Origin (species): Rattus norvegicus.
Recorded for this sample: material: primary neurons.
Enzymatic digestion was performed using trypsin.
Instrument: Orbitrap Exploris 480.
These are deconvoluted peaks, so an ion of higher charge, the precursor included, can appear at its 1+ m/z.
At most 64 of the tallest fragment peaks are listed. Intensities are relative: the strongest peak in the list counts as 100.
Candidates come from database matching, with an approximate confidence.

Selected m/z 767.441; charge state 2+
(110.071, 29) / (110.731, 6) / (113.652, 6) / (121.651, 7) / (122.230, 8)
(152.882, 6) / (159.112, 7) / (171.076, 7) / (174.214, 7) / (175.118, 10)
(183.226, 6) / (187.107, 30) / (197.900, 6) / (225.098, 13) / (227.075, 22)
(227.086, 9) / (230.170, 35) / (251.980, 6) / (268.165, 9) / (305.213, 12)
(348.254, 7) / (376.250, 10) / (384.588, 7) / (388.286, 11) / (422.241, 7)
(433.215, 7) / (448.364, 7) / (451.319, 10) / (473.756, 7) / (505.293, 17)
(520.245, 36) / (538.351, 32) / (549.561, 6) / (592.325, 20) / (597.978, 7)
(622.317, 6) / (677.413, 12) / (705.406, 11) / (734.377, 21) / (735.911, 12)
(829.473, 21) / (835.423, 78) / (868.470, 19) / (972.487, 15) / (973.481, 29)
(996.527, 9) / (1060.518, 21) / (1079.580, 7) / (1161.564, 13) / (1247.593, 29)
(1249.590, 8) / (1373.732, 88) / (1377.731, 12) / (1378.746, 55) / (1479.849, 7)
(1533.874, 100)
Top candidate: [TMTpro]-AESLYQSK[TMTpro]
Certainty: 99%
Not ruled out: none in contention
Mods: a TMTpro tag on the N-terminus and a TMTpro tag on K8 | Monoisotopic mass: 1532.8696 Da | From protein: Keratin, type II cytoskeletal 1 (KRT1, P04264) | Location: 369-376 | Taxon: Homo sapiens | Peptide ends: one end was not made by the enzyme | Stretches of unproven order: none
Interpreted peaks:
(110.071, 29) "?" / (110.731, 6) "?" / (113.652, 6) "?" / (121.651, 7) "?" / (122.230, 8) "?"
(152.882, 6) "?" / (159.112, 7) "?" / (171.076, 7) "?" / (174.214, 7) "?" / (175.118, 10) "?"
(183.226, 6) "?" / (187.107, 30) "?" / (197.900, 6) "?" / (225.098, 13) "?" / (227.075, 22) "?"
(227.086, 9) "?" / (230.170, 35) "?" / (251.980, 6) "?" / (268.165, 9) "?" / (305.213, 12) "intact tag"
(348.254, 7) "a(1)" / (376.250, 10) "b(1)" / (384.588, 7) "?" / (388.286, 11) "?" / (422.241, 7) "?"
(433.215, 7) "?" / (448.364, 7) "?" / (451.319, 10) "y(1)" / (473.756, 7) "?" / (505.293, 17) "b(2)"
(520.245, 36) "?" / (538.351, 32) "y(2)" / (549.561, 6) "?" / (592.325, 20) "b(3)" / (597.978, 7) "?"
(622.317, 6) "?" / (677.413, 12) "a(4)" / (705.406, 11) "b(4)" / (734.377, 21) "?" / (735.911, 12) "?"
(829.473, 21) "y(4)" / (835.423, 78) "?" / (868.470, 19) "b(5)" / (972.487, 15) "?" / (973.481, 29) "?"
(996.527, 9) "b(6)" / (1060.518, 21) "?" / (1079.580, 7) "?" / (1161.564, 13) "?" / (1247.593, 29) "?"
(1249.590, 8) "?" / (1373.732, 88) "?" / (1377.731, 12) "?" / (1378.746, 55) "?" / (1479.849, 7) "?"
(1533.874, 100) "parent"